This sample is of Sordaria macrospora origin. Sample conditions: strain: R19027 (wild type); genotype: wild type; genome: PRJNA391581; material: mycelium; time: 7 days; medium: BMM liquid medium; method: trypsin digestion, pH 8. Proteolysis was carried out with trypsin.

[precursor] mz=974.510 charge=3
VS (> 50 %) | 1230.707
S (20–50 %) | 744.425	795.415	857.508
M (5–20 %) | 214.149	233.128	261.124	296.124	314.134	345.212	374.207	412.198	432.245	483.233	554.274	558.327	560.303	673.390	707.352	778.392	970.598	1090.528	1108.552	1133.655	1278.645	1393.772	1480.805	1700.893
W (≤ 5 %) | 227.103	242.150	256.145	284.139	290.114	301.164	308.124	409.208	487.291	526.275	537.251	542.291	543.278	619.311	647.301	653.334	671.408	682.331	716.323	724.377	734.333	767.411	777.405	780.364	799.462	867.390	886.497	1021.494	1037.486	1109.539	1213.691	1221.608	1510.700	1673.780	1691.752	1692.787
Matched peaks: {"y11": 1230.707, "b7": 795.415, "y8": 857.508, "y7": 744.425, "int. PWQAA": 554.274, "int. PWQ": 412.198, "y13": 1480.805, "int. YP": 261.124, "y9": 970.598, "y6": 673.390, "y4": 432.245, "y12": 1393.772, "int. YP-CO": 233.128, "y15": 1700.893, "int. PYI": 374.207, "y10": 1133.655, "b12": 1278.645, "int. PWQA": 483.233, "y3": 345.212, "y5": 560.303, "b10-H2O": 1090.528, "b6-NH3": 707.352, "int. PES-H2O": 296.124, "y10-H2O^2+": 558.327, "b7-NH3": 778.392, "int. PES": 314.134, "b6": 724.377, "b2": 242.150, "int. PW": 284.139, "b7-H2O": 777.405, "int. PE": 227.103, "int. GYS-H2O": 290.114, "int. PYILAL": 671.408, "b5": 653.334, "int. PYIL": 487.291, "int. PESIGY": 647.301, "y5-NH3": 543.278, "b15-H2O": 1673.780, "int. GYS": 308.124, "y5-H2O": 542.291, "y11-NH3": 1213.691, "int. PW-CO": 256.145}
Peptide: QIPWQAAPESIGYSYPYILALQSPTK
Conf.: confident, 99%
Mods: none; Cleavages seen: 17 of 25; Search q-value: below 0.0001; From protein: CNH domain-containing protein (SMACR_02300, A0A8S9A1D7); Organism: Sordaria macrospora; Measured neutral mass: 2920.508 Da